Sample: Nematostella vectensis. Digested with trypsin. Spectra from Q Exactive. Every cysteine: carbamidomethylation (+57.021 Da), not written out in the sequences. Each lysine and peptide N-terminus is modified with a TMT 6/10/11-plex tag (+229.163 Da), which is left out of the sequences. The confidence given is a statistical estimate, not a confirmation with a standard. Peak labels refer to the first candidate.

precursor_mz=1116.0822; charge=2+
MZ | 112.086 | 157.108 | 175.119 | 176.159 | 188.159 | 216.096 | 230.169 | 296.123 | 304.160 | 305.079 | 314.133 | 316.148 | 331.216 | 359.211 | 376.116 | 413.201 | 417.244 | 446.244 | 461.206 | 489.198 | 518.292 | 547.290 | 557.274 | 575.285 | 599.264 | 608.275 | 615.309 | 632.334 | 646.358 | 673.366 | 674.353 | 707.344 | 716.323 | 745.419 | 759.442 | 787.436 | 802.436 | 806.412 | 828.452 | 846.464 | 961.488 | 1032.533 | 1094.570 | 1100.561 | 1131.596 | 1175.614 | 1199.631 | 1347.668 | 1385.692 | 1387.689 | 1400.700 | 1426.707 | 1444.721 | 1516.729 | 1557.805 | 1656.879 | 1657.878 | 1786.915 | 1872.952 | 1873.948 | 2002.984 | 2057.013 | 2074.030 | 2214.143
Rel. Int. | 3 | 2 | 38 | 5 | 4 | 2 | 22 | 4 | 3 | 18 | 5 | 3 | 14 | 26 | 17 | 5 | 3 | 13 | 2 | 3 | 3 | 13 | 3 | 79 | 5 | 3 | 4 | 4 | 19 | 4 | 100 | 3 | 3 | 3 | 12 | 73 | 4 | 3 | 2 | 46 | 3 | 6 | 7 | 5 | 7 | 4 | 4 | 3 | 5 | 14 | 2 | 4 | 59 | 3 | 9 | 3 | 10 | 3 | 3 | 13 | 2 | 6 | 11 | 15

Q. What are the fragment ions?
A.
- y1 +R, 175.119
- y2 +E, 304.160
- y3 +L, 417.244
- y4 +T, 518.292
- y5 +N, 632.334
- y6 +L, 745.419
- y7 +T, 846.464
- y8 +D, 961.488
- y9 +A, 1032.533
- y10 +V, 1131.596
- y12 +SE, 1347.668
- y13 +P, 1444.721
- y14 +I, 1557.805
- y15 +V, 1656.879
- y17 +SE, 1872.952
- b1 +E, 359.211
- b2 +S, 446.244
- b3 +E, 575.285
- b4 +V, 674.353
- b5 +I, 787.436
- b8 +PSE, 1100.561
- b9 +V, 1199.631
- b11 +AD, 1385.692
- y1-H2O, 157.108
- y5-NH3, 615.309
- y7-H2O, 828.452
- y13-H2O, 1426.707
- b3-H2O, 557.274
- a1, 331.216
- a3, 547.290
- a4, 646.358
- a5, 759.442
- int(NT), 216.096
- int(PSE-H2O), 296.123
- int(PSE), 314.133
- int(SEV), 316.148
- int(PSEV), 413.201
- int(PSEVAD), 599.264
- imm. R-NH3, 112.086
- whole tag, 230.169

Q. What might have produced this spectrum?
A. ESEVIPSEVADTLNTLER
Confidence: 0.99